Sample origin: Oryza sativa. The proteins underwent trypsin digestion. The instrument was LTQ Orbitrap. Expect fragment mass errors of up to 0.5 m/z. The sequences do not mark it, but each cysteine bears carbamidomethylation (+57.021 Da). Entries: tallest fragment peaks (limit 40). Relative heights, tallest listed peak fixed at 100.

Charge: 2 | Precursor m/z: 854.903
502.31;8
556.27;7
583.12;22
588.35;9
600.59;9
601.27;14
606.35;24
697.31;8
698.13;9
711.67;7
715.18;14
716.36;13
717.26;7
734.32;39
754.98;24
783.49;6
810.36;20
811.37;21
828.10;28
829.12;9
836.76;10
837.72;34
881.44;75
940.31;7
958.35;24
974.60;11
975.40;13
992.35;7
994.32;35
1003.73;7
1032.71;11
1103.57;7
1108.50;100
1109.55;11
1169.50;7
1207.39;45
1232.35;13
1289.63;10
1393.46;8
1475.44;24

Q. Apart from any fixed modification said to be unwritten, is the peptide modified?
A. No, none to report.

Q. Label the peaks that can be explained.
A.
m/z 606.35: y5
m/z 734.32: y6 +Q
m/z 881.44: y7 +F
m/z 994.32: y8 +L
m/z 1108.50: y9 +N
m/z 1207.39: y10 +V
m/z 1393.46: y12 +GE
m/z 754.98: y13²⁺ +D
m/z 502.31: b5
m/z 601.27: b6 +V
m/z 715.18: b7 +N
m/z 828.10: b8 +L
m/z 975.40: b9 +F
m/z 1103.57: b10 +Q
m/z 1232.35: b11 +E
m/z 1475.44: b13 +NE
m/z 583.12: b6-H2O
m/z 698.13: b7-NH3
m/z 810.36: b8-H2O
m/z 811.37: b8-NH3
m/z 958.35: b9-NH3
m/z 697.31: b7-H2O or y12²⁺
m/z 829.12: b8 13C
m/z 1109.55: y9 13C

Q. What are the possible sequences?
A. VTDGEVNLFQENESK
Chance of being right: 0.99
Alternatives: none close

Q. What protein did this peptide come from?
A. Proton pump-interactor BIP103 (BIP103, Q762B4), residues 17 to 31 (other genes whose proteins hold it: 1).

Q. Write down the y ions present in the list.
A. y5, y6, y7, y8, y9, y10, y12 and y13.